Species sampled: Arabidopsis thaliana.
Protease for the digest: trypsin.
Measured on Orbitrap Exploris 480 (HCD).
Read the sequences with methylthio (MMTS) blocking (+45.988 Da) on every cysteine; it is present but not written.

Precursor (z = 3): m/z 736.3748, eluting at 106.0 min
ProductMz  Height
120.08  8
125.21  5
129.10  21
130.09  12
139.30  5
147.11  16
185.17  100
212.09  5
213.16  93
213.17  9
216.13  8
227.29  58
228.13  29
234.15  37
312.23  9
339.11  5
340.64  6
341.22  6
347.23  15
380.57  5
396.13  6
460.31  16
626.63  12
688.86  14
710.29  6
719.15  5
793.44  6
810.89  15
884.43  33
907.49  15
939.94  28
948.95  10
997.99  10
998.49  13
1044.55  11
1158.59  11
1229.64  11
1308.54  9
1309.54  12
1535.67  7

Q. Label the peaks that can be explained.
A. 147.11 [y1 +K]; 234.15 [y2 +S]; 347.23 [y3 +L]; 460.31 [y4 +L]; 793.44 [y7 +AFD]; 907.49 [y8 +N]; 1044.55 [y9 +H]; 1158.59 [y10 +N]; 1229.64 [y11 +A]; 688.86 [y12++ +F]; 810.89 [y14++ +ED]; 884.43 [y15++ +F]; 997.99 [y17++ +VQ]; 213.16 [b2 +VL]; 312.23 [b3 +V]; 129.10 [y1-H2O]; 130.09 [y1-NH3]; 216.13 [y2-H2O]; 939.94 [y16-NH3++]; 185.17 [a2]; 228.13 [int(VQ)]; 341.22 [int(LVQ)]; 120.08 [imm(F)]; 998.49 [y17++ isotope]

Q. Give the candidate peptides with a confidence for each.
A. VLVQFEDFANHNAFDLLSK
Probability: 99%

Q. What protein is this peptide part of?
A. NADP-dependent malic enzyme 2 (NADP-ME2, Q9LYG3), residues 274 to 292.